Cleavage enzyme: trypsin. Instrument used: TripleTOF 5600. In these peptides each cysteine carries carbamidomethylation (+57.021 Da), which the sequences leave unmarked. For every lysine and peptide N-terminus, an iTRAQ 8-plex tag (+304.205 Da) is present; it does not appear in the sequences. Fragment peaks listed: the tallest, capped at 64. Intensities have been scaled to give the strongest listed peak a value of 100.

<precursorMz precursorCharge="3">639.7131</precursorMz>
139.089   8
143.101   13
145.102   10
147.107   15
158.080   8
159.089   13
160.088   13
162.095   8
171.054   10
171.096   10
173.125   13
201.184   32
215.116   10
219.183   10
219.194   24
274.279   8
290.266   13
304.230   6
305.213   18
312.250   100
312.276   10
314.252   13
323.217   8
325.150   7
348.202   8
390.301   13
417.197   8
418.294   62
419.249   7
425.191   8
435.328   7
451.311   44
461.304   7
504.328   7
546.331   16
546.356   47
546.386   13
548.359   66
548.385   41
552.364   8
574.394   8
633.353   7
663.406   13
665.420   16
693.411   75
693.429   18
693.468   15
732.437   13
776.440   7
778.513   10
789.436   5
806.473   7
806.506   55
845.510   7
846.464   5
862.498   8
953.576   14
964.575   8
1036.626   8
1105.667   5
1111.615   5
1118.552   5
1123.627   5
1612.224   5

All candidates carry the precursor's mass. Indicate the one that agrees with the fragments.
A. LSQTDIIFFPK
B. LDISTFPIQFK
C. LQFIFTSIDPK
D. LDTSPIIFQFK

C fits best. In terms of matched b and y ions, the counts are 2 for A, 2 for B, 9 for C and 2 for D.

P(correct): 99%
Fragment matches:
y1: 451.311
y3: 663.406
y6: 964.575
y7: 1111.615
b1: 418.294
b2: 546.356
b3: 693.429
b4: 806.506
b5: 953.576
y5-H2O: 845.510
b6-H2O: 1036.626
b7-H2O: 1123.627
a1: 390.301
a3: 665.420
a4: 778.513
int. TSID: 417.197
whole tag: 305.213